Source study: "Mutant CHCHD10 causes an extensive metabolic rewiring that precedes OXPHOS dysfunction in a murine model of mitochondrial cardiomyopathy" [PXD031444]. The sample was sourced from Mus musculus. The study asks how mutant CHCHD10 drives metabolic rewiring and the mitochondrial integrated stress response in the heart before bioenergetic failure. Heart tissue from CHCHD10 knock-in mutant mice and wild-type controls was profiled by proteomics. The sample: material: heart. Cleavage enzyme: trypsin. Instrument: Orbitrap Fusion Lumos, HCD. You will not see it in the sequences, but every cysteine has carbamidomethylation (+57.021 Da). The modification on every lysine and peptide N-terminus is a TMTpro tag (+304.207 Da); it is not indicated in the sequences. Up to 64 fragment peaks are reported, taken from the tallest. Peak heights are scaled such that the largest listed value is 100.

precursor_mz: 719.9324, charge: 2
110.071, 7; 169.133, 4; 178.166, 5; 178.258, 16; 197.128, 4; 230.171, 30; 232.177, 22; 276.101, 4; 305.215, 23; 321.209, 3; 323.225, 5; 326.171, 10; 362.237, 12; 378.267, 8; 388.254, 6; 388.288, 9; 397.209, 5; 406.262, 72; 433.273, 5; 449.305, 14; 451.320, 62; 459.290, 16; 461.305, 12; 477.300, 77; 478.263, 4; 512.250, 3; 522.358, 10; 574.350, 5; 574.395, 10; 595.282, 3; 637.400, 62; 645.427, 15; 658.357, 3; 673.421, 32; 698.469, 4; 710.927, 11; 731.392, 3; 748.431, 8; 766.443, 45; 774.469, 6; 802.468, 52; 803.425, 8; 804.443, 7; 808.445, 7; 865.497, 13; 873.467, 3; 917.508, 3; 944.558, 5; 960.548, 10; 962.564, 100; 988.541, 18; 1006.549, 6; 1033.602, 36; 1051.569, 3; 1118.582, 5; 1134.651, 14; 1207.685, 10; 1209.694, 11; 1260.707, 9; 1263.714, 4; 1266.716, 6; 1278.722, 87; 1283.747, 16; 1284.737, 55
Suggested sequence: TAPVEWK (99%)
PTMs: only the fixed ones | Formula: C55[13C]14H109N11[15N]4O17 | Calculated mass: 1437.8477 Da | Bond coverage: 6 of 6 | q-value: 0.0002 | From protein: Obscurin (Obscn, A2AAJ9) | Residues: 4157-4163 | Measured neutral mass: 1437.850 Da | Residues the ladder does not order: none
Peak assignments: int(PV-CO) = 169.13; int(PV) = 197.13; cleaved tag = 305.22; int(PVE) = 326.17; a1 = 378.27; int(APVE) = 397.21; b1 = 406.26; a2 = 449.31; y1 = 451.32; b2-H2O = 459.29; b2 = 477.30; int(PVEW) = 512.25; b3 = 574.35; y2 = 637.40; a4 = 645.43; b4 = 673.42; prec-H2O^2 = 710.93; y3-H2O = 748.43; y3 = 766.44; a5 = 774.47; b5 = 802.47; y5-H2O = 944.56; a6 = 960.55; y5 = 962.56; b6 = 988.54; y6 = 1033.60